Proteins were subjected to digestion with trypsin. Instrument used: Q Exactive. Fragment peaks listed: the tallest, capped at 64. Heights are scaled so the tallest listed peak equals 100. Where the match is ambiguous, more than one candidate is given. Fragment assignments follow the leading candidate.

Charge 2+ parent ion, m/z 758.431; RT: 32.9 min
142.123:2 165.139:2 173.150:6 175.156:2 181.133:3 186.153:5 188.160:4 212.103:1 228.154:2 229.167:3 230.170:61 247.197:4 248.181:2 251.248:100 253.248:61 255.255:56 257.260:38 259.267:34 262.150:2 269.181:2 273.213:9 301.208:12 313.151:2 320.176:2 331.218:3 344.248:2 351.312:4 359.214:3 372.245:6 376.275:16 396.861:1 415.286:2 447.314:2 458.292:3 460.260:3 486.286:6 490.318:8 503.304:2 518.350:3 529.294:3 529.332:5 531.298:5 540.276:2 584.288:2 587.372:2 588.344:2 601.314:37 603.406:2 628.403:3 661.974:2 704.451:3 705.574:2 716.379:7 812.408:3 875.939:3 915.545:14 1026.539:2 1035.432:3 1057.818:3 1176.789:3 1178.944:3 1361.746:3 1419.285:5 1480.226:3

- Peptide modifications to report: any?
  Yes. Present: a TMT 6/10/11-plex tag on the N-terminus and a TMT 6/10/11-plex tag on K10.

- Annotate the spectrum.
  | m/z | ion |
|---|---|
| 376.275 | y1+ |
| 490.318 | y2+ |
| 603.406 | y3+ |
| 704.451 | y4+ |
| 915.545 | y6+ |
| 301.208 | b1+ |
| 372.245 | b2+ |
| 486.286 | b3+ |
| 601.314 | b4+ |
| 812.408 | b6+ |
| 1026.539 | b8+ |
| 584.288 | b4-NH3+ |
| 273.213 | a1+ |
| 344.248 | a2+ |
| 458.292 | a3+ |
| 313.151 | internal PNT |
| 540.276 | internal PNTLN |
| 230.170 | whole tag |

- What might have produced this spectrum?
  1) [+229.1629]-AANDPNTLNK[+229.1629], probability 99%